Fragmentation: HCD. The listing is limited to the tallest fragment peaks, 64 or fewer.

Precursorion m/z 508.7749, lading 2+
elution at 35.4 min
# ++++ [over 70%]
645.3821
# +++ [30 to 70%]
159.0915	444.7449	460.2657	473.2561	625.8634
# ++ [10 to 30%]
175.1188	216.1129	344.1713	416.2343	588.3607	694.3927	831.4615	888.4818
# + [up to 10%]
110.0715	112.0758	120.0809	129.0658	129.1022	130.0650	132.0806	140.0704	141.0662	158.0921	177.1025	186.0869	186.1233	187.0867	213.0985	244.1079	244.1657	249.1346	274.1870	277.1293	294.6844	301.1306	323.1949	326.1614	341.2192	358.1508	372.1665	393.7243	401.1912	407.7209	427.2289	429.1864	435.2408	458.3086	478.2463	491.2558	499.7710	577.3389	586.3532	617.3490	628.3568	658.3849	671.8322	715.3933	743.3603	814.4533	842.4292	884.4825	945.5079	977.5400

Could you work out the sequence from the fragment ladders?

The precursor's neutral mass is 1015.535 Da, given m/z 508.7749 and charge 2+.

y ladder as read from the C-terminus, with water plus a proton (19.018) as the base:
y1 175.1188: +156.1010 = R
y2 274.1870: +99.0682 = V
y3 460.2657: +186.0787 = W
y4 588.3607: +128.0950 = K
y5 645.3821: +57.0214 = G
y6 831.4615: +186.0794 = W
y7 888.4818: +57.0203 = G
y8 945.5079: +57.0261 = G
Gap between the last y ion and the whole peptide (MH+): 71.03 = A

b series, read from the N-terminus, starting from a proton (1.007):
b ion 129.0658: +128.0585 = a gap (could be Q, or A + G, in either order)
b ion 186.0869: +57.0211 = G
b ion 372.1665: +186.0796 = W
b ion 429.1864: +57.0199 = G
b ion 743.3603: +314.1739 = a gap (could be K + W, in either order)
b ion 842.4292: +99.0689 = V
From the final b ion to the full peptide (MH+, water subtracted): 156.10 = R

The peptide that matches is AGGWGKWVR, with a calculated mass of 1015.535 Da.

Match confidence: 99%
Matched peaks:
b2	129.0658
a3	158.0921
imm W	159.0915
y1	175.1188
b3	186.0869
internal GK	186.1233
internal GW-CO	216.1129
internal GW	244.1079
y2	274.1870
y4^2	294.6844
internal GGW	301.1306
y5^2	323.1949
a4	344.1713
internal GGWG	358.1508
b4	372.1665
a5	401.1912
y6-NH3^2	407.7209
y6^2	416.2343
b5	429.1864
y7^2	444.7449
y3	460.2657
y8^2	473.2561
precursor-H2O^2	499.7710
y4	588.3607
y5-NH3	628.3568
y5	645.3821
b7	743.3603
y6	831.4615
b8	842.4292
y7	888.4818
y8	945.5079